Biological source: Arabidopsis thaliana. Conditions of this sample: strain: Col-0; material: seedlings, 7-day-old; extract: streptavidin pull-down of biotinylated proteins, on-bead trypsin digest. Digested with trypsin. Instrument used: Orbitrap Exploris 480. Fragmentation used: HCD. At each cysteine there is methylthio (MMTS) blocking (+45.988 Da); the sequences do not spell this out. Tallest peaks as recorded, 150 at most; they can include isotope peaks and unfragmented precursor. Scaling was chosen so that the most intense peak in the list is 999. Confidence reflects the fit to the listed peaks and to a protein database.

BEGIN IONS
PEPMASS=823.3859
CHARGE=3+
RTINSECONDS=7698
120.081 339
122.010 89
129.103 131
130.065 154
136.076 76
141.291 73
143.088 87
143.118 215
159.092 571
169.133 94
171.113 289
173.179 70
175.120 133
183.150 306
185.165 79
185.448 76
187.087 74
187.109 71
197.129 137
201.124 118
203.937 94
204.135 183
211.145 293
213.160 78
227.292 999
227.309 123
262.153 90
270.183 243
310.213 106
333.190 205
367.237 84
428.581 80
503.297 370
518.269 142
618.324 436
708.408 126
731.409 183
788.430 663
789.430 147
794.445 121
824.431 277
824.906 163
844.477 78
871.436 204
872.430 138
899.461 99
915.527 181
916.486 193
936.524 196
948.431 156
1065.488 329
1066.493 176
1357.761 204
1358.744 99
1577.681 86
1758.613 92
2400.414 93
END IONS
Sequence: GLVPLVGSYDESWCQGLDGLASR (prob. 90%)
Molecular formula: C107H166N28O35S2 | Calculated mass: 2467.1512 Da | Error: -6.2 ppm | Backbone bonds with an ion: 12 of 22 | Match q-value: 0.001 | Observed mass: 2467.136 Da | Residues the ladder does not order: G1-L2, L5-W13, G19-L20
Peak identities:
  136.076 immonium Y
  143.118 a2
  159.092 immonium W
  169.133 int VP-CO
  171.113 b2
  175.120 y1
  183.150 int PL-CO
  185.165 int LV-CO
  197.129 int VP
  211.145 int PL
  213.160 int LV
  262.153 y2
  270.183 b3
  310.213 int LVP
  333.190 y3
  367.237 b4
  503.297 y5
  618.324 y6
  731.409 y7
  788.430 y8
  789.430 y8 M+1
  899.461 y9-NH3
  916.486 y9
  1065.488 y10
  1066.493 y10 M+1